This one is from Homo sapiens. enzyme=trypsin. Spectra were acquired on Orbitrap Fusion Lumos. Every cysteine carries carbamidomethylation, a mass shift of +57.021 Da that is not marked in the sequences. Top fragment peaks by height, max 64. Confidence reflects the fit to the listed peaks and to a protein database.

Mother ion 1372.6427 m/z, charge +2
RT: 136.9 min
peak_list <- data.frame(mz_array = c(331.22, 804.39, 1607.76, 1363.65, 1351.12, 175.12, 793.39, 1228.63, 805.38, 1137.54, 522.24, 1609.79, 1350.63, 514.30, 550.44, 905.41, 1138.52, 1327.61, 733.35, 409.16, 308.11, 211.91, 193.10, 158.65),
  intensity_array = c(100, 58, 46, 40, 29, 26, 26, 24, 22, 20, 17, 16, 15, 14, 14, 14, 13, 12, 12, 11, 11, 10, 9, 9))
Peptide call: FCTLLGGTTADAMCPILEFEADRR (90%)
Elemental formula: C117H186N32O38S3 | Calculated monoisotopic mass: 2743.2768 Da | Matched intensity: 64% | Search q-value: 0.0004 | Protein: V-type proton ATPase subunit d 1 (ATP6V0D1, P61421) | Location: 196-219 | Protein's organism: Homo sapiens | Measured neutral mass: 2743.271 Da | Stretches of unproven order: F1-C2, T3-L4, L5-D11, A12-E18, F19-D22
What each peak is:
175.12 y1
308.11 b2
331.22 y2
522.24 b4
793.39 y6
804.39 y13^2
905.41 y7-NH3
1228.63 y10-NH3
1363.65 parent-H2O^2
1607.76 y13